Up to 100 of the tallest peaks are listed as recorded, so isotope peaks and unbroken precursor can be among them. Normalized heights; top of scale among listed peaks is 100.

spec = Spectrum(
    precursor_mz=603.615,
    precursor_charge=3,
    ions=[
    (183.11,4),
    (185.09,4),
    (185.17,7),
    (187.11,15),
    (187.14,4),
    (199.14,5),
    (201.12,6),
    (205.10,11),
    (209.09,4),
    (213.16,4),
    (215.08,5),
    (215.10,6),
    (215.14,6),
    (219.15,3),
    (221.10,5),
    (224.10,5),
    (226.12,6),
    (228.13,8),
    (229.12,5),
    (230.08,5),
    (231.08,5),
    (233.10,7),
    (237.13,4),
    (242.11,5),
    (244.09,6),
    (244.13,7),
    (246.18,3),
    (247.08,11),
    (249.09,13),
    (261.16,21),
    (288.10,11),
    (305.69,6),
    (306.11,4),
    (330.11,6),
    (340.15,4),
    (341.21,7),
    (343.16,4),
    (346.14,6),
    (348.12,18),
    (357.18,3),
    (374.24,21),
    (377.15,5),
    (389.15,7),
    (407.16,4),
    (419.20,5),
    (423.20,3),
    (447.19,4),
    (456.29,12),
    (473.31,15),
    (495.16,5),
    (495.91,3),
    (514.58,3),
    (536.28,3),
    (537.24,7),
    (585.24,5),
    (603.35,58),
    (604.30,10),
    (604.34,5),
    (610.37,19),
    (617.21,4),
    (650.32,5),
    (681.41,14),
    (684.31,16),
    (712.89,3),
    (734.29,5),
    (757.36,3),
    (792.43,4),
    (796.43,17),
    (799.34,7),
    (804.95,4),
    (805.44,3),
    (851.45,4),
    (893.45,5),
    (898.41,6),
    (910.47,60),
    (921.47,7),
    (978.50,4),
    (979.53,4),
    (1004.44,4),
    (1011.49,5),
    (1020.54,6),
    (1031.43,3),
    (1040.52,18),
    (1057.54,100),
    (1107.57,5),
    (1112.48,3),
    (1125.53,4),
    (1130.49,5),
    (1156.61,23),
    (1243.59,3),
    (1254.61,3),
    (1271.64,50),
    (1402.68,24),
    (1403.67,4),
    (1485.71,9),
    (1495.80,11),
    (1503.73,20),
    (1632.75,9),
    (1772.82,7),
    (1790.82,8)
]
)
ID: GTM[Oxidation]TMDVFNDAHVLNK, probability 99%
Modifications: oxidation on M3
Formula: C76H121N21O26S2
Calculated mass: 1807.8233 Da
Share of listed intensity explained: 67%
Protein's organism: Saccharomyces cerevisiae
Measured neutral mass: 1807.823 Da
Fragment ions: 185.17 [VL-CO internal] | 187.11 [DV-CO internal] | 205.10 [TM-CO internal] | 213.16 [VL internal] | 215.08 [TM-H2O internal] | 215.10 [DV internal] | 221.10 [TM[Oxidation]-CO internal] | 228.13 [LN internal] | 230.08 [ND internal] | 231.08 [TM[Oxidation]-H2O internal] | 233.10 [TM internal] | 237.13 [HV internal] | 242.11 [b3-CH4SO] | 244.13 [y2-NH3] | 247.08 [MD internal] | 249.09 [TM[Oxidation] internal] | 261.16 [y2] | 288.10 [b3-H2O] | 305.69 [y5++] | 306.11 [b3] | 330.11 [TMD-H2O internal] | 341.21 [y6++] | 343.16 [b4-CH4SO] | 346.14 [MDV internal] | 348.12 [TMD internal] | 374.24 [y3] | 377.15 [FND internal] | 389.15 [b4-H2O] | 407.16 [b4] | 423.20 [DAHV internal] | 447.19 [TMDV internal] | 473.31 [y4] | 495.16 [M[Oxidation]TMD internal] | 610.37 [y5] | 681.41 [y6] | 734.29 [b7-H2O] | 796.43 [y7] | 893.45 [y8-NH3] | 910.47 [y8] | 1040.52 [y9-NH3] | 1057.54 [y9] | 1156.61 [y10] | 1254.61 [y11-NH3] | 1271.64 [y11] | 1402.68 [y12] | 1485.71 [y13-H2O] | 1503.73 [y13] | 1632.75 [y14-H2O]

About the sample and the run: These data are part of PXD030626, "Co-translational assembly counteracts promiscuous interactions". Taxon: Saccharomyces cerevisiae. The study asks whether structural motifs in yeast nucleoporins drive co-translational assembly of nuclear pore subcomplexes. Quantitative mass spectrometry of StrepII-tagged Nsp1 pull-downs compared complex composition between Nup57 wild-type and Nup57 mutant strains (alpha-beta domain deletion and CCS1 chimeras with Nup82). Sample conditions: material: affinity pull-down eluate. Proteolysis was carried out with trypsin. Measurements were performed with Orbitrap Fusion Lumos as the instrument. Fragment peaks have been charge-reduced to 1+ wherever their charge could be determined.